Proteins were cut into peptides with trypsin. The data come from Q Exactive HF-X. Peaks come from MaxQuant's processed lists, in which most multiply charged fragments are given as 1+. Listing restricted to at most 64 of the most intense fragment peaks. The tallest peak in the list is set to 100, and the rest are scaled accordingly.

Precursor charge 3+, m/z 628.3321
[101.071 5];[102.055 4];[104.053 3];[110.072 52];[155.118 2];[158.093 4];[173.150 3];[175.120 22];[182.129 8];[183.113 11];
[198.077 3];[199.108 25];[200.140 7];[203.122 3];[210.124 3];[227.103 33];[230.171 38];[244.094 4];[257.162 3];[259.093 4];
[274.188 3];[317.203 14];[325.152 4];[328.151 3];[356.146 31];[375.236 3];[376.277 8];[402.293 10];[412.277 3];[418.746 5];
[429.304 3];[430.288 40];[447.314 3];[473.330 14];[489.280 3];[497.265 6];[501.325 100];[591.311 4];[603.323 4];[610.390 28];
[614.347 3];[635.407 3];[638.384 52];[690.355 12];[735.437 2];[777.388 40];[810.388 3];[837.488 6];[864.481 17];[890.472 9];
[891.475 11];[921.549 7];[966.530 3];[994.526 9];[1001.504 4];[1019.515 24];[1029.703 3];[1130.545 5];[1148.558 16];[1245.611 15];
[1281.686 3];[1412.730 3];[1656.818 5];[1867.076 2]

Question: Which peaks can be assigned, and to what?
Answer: 175.120 -> y1 | 274.188 -> y2 | 489.280 -> y4 | 603.323 -> y5 | 690.355 -> y6 | 777.388 -> y7 | 890.472 -> y8 | 1019.515 -> y9 | 1148.558 -> y10 | 1245.611 -> y11 | 317.203 -> b1 | 430.288 -> b2 | 501.325 -> b3 | 638.384 -> b4 | 735.437 -> b5 | 864.481 -> b6 | 497.265 -> b7(2+) | 158.093 -> y1-NH3 | 257.162 -> y2-NH3 | 1001.504 -> y9-H2O | 1130.545 -> y10-H2O | 412.277 -> b2-H2O | 402.293 -> a2 | 473.330 -> a3 | 610.390 -> a4 | 199.108 -> int(PE-CO) | 227.103 -> int(PE) | 259.093 -> int(EE) | 356.146 -> int(PEE) | 101.071 -> imm(Q) | 102.055 -> imm(E) | 110.072 -> imm(H) | 230.171 -> whole tag

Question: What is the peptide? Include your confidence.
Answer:
#1 [TMT6plex]-SIAHPEEISSNSQVR - 99%

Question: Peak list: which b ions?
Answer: b1, b2, b3, b4, b5, b6 and b7.

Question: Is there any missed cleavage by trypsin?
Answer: None present.

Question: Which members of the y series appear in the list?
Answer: y1, y2, y4, y5, y6, y7, y8, y9, y10 and y11.

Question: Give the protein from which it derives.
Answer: ZZ-type zinc finger-containing protein 3 (ZZZ3, Q8IYH5), residues 32 to 46.